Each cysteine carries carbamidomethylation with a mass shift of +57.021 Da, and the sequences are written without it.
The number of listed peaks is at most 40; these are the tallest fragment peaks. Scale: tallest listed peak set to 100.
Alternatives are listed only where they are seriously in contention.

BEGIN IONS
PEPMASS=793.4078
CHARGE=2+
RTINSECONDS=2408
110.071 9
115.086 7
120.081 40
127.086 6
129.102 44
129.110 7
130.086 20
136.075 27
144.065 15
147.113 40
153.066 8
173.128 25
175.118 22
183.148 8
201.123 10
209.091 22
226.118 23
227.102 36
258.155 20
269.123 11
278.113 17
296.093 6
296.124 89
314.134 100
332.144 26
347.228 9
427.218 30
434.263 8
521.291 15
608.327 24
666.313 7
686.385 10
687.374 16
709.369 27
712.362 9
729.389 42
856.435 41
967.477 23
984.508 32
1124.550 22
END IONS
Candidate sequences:
1. [Carbamyl]-TTSIRQFTSSSSIK, 0.90
Modified residues: carbamylation on the N-terminus; Monoisotopic mass: 1584.8107 Da; Explained intensity: 35%; Bonds covered: 8 of 13; Protein's organism: Homo sapiens; Residues the ladder does not order: T1-R5, S12-I13
Ion assignments: imm. F 120.081, y1-H2O+ 129.102, y1-NH3+ 130.086, y1+ 147.113, y3+ 347.228, y4+ 434.263, y5+ 521.291, y6+ 608.327, y7+ 709.369, b6-H2O+ 712.362, y8+ 856.435, y9-NH3+ 967.477, y9+ 984.508

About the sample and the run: The biological material was derived from Homo sapiens. The sample was digested using trypsin. Fragmentation: HCD.